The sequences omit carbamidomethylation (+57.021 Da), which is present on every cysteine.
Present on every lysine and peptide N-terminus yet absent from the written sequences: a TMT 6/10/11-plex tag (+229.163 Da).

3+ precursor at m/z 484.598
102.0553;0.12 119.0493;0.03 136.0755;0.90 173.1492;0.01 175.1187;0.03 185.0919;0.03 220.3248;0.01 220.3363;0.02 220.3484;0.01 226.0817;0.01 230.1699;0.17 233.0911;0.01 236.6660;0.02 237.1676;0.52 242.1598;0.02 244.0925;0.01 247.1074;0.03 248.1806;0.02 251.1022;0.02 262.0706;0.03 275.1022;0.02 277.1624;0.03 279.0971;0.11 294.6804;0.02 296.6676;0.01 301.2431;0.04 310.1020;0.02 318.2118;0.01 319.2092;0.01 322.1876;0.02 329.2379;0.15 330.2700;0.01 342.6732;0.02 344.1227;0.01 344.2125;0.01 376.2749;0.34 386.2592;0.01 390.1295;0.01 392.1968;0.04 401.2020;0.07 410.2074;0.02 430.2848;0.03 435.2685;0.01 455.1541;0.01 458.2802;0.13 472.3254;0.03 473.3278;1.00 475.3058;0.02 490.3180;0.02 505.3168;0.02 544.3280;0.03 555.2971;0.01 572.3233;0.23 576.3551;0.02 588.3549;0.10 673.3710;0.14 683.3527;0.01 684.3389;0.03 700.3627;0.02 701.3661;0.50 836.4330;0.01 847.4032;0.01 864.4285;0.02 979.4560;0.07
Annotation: 473.3278 [y2] | 136.0755 [Imm-Y] | 237.1676 [y2^2] | 701.3661 [b4] | 376.2749 [y1] | 572.3233 [b3] | 230.1699 [tag ion] | 329.2379 [b1] | 673.3710 [a4] | 458.2802 [b2] | 102.0553 [Imm-E] | 279.0971 [int. YD] | 588.3549 [y3] | 979.4560 [b6] | 301.2431 [a1] | 684.3389 [b4-17] | 430.2848 [a2] | 544.3280 [a3] | 864.4285 [b5] | 294.6804 [y3^2] | 251.1022 [int. YD-28] | 555.2971 [b3-17] | 226.0817 [int. EN-18] | 244.0925 [int. EN] | 836.4330 [a5] | 847.4032 [b5-17] | 683.3527 [b4-18]
Possible peptides:
* VENEYDPK, 99%
Chemical formula: C59[13C]8H104N12[15N]2O21
Calculated mass: 1450.7710 Da
Backbone bonds with an ion: 7 of 7
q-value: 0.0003
Source protein: 2-amino-3,7-dideoxy-D-threo-hept-6-ulosonate synthase (DQK91_05055, A0A6P1ZNY8)
Protein positions: 152-159
Neutral mass: 1450.772 Da
Order not fixed by the main ion series: none

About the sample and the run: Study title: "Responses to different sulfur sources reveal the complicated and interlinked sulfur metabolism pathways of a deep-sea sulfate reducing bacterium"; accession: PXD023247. Taxonomy: Oceanidesulfovibrio marinus. Conditions of this sample: run type: fraction series; strain: CS1; material: cells. The protein sample was treated with trypsin for digestion. Recorded with HCD fragmentation (instrument: Q Exactive Plus).